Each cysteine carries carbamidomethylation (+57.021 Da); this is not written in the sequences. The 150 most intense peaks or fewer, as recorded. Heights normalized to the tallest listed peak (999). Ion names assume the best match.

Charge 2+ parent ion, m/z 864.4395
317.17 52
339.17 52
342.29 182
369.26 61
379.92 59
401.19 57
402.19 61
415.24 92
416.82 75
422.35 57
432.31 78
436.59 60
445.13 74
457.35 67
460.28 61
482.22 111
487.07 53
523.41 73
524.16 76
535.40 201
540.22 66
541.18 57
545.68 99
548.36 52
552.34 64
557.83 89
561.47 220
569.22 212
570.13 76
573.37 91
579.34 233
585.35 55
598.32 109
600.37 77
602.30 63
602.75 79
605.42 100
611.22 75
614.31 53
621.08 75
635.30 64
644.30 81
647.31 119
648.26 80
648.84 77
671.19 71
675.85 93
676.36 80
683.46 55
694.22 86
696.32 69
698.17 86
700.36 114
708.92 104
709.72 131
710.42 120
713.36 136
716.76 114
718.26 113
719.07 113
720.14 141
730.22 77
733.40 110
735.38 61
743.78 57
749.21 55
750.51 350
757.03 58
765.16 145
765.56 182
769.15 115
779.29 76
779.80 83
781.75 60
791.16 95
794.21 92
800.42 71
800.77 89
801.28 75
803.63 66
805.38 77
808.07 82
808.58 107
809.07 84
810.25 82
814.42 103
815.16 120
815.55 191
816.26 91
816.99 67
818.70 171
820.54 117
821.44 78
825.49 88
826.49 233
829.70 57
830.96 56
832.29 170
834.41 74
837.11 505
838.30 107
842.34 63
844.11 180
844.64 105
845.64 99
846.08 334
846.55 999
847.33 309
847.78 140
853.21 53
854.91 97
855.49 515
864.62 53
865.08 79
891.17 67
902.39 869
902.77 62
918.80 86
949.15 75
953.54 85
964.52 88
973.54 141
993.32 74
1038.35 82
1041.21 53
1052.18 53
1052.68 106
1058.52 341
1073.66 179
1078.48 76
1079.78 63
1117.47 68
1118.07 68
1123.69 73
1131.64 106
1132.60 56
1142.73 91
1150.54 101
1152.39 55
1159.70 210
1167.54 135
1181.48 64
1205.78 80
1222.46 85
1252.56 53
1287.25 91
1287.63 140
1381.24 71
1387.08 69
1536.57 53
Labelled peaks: y3 = 432.31, y4 = 561.47, y5 = 676.36, y6 = 805.38, y7 = 902.39, y9 = 1058.52, y10 = 1159.70, y11 = 1287.63, y11++ = 644.30, y13++ = 750.51, y14++ = 808.07, b3 = 342.29, b5 = 569.22, b8 = 826.49, b10 = 1052.68, b11 = 1167.54, y3-NH3 = 415.24, b5-NH3 = 552.34, b7-NH3 = 710.42, b11-NH3 = 1150.54, precursor-H2O++ = 855.49, b5 iso1 = 570.13
Likeliest peptide: LDLVQTGVPEDEKER (99%)
Monoisotopic mass: 1726.8737 Da
Share of listed intensity explained: 25%
Cleavages seen: 11 of 14
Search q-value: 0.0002
Source protein: Activator of Hsp90 ATPase AHSA1-like N-terminal domain-containing protein (AB1Y20_003076, A0AB34JAZ9)
Position in protein: 298-312
Precursor neutral mass: 1726.864 Da
Stretches of unproven order: G7-V8, K13-R15

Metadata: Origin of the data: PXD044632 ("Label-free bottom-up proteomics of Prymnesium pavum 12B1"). The sample originates from Prymnesium parvum. The sample: strain: 12B1; material: lyophilized cell pellet; extract: tryptic peptides (urea/SDS lysate). Proteolysis was carried out with trypsin. Acquisition details: instrument Orbitrap Fusion, fragmentation CID. Fragment m/z values are accurate only to about 0.5.